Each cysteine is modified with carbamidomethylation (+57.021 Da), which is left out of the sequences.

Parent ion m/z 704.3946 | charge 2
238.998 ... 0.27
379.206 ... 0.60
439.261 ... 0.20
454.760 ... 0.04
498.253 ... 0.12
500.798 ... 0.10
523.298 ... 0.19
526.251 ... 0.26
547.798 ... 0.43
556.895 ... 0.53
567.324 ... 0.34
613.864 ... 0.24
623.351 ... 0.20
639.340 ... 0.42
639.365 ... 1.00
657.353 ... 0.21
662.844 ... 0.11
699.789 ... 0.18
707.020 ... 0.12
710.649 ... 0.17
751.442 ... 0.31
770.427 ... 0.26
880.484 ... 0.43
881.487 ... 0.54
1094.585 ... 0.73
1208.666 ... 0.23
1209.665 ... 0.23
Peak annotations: {"547.80": "y9^2+", "567.32": "y4", "639.34": "b6-H2O", "657.35": "b6", "751.44": "y6", "770.43": "b7", "880.48": "y7", "1094.59": "y9"}
Putative peptide: LSLDVEIATYRK (0.90)
Mods: none; Calculated mass: 1406.7769 Da; Precursor mass error: -1.6 ppm; Share of listed intensity explained: 37%; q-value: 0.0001; Stretches of unproven order: L1-L3, D4-V5, T9-K12

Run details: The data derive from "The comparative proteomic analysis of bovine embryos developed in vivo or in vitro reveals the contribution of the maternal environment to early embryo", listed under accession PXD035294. This sample is of Bos taurus origin. The sample: material: pool of 4 embryos; time: 4-6 cell stage. Digestion enzyme: trypsin. Instrument used: timsTOF.